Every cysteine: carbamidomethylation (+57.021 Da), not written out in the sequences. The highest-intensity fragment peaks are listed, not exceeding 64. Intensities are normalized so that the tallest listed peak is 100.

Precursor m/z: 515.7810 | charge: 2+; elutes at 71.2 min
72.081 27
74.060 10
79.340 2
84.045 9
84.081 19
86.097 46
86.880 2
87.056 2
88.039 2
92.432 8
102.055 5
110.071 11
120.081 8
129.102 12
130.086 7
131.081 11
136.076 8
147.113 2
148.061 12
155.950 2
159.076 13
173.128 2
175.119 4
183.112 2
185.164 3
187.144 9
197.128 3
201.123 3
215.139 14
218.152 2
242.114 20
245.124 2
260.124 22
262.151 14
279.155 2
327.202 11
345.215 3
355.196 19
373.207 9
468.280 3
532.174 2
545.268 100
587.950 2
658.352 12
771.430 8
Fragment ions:
74.06 imm. T
84.05 imm. E-H2O
86.10 imm. L/I
102.06 imm. E
131.08 a2+
159.08 b2+
175.12 y1+
187.14 TL-CO internal
197.13 TL-H2O internal
215.14 TL internal
242.11 b3-H2O+
245.12 y2-NH3+
260.12 b3+
262.15 y2+
345.22 a4+
355.20 b4-H2O+
373.21 b4+
468.28 b5-H2O+
545.27 y5+
658.35 y6+
771.43 y7+
Best candidate: SATLIPGESR - 0.99
Mods: none; Elemental formula: C43H75N13O16; Precursor error: +1.9 ppm; Bonds covered: 6 of 9; Protein: Endolytic murein transglycosylase (mltG, O25309)

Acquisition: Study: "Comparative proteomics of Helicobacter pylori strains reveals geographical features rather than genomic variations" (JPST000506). Sample details: organism: Helicobacter pylori. enzyme=trypsin.